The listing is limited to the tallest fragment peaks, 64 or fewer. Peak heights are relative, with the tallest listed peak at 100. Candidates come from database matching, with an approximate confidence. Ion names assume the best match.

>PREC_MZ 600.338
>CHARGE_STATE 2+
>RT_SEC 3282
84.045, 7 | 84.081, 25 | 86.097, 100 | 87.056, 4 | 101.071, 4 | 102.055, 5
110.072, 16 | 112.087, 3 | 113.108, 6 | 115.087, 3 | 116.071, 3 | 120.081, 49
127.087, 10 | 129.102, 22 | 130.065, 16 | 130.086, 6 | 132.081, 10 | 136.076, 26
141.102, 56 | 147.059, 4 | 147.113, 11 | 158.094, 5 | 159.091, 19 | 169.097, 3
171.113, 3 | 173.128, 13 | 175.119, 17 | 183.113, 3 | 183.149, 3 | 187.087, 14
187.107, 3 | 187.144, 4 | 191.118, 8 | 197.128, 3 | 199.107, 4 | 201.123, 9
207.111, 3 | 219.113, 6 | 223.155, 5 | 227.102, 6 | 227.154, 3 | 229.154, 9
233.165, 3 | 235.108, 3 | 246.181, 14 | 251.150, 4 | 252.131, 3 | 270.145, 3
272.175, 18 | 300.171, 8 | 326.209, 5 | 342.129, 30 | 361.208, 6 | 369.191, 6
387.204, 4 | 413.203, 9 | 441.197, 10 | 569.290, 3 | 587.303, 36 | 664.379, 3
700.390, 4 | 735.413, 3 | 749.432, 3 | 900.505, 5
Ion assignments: y1 +K (147.113); y2 +V (246.181); y3 +D (361.208); y5 +PE (587.303); y6 +I (700.390); y8 +SL (900.505); b2 +LW (300.171); b3 +S (387.204); y1-H2O (129.102); y1-NH3 (130.086); y2-NH3 (229.154); y5-H2O (569.290); b3-H2O (369.191); a2 (272.175); int. PED (342.129); int. PEDV (441.197); imm E-H2O (84.045); imm K-NH3 (84.081); imm L/I (86.097); imm E (102.055); imm W (159.091)
Possible sequences: {"LWSLIPEDVK": "firm, 99%"}
Chemical formula: C57H90N12O16 | Calculated monoisotopic mass: 1198.6598 Da | Matched intensity: 49% | Precursor neutral mass: 1198.661 Da | Order not shown by the fragments: L1-W2, P6-E7

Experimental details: The proteins had been digested by trypsin. Fragmented using HCD.